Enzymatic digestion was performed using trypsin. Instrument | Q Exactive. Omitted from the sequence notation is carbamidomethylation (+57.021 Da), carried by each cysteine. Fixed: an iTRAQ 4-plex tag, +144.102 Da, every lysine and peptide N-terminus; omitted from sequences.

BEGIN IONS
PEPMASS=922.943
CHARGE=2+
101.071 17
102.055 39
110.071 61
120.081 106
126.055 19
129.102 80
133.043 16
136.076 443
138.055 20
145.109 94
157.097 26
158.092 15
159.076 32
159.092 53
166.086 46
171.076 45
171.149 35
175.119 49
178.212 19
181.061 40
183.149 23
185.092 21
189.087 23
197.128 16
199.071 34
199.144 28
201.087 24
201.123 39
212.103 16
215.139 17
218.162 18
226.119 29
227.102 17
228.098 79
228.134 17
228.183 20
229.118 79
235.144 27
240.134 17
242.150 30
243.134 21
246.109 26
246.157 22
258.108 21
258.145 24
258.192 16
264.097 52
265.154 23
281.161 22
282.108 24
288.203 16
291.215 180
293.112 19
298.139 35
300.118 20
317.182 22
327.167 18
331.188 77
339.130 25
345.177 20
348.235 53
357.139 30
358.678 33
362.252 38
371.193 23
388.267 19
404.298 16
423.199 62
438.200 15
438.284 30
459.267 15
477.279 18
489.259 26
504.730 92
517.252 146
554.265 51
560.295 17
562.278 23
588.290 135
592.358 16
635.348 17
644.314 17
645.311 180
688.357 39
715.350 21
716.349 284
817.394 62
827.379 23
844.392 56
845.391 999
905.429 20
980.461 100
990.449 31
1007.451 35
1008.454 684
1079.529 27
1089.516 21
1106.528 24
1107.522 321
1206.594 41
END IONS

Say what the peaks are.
{"102.055": "imm E", "120.081": "imm F", "129.102": "int GV-CO", "136.076": "imm Y", "145.109": "cleaved tag", "157.097": "int GV", "159.076": "int TG", "159.092": "imm W", "166.086": "y1", "171.076": "int ST-H2O", "171.149": "int VV-CO", "189.087": "int ST", "199.144": "int VV", "201.087": "int EA", "201.123": "int VE-CO", "228.098": "int STG-H2O", "229.118": "int VE", "240.134": "int TGV-H2O", "246.109": "int STG", "258.108": "int GEA", "258.145": "int TGV", "265.154": "y2", "293.112": "int EY", "331.188": "b1", "345.177": "int STGV", "489.259": "a3", "517.252": "b3", "560.295": "a4", "588.290": "b4", "645.311": "b5", "688.357": "a6", "716.349": "b6", "817.394": "a7", "827.379": "b7-H2O", "845.391": "b7", "980.461": "a8", "990.449": "b8-H2O", "1008.454": "b8", "1079.529": "a9", "1089.516": "b9-H2O", "1107.522": "b9", "1206.594": "b10"}

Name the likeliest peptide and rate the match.
WGEAGAEYVVESTGVF [99%]

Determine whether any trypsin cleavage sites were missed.
None.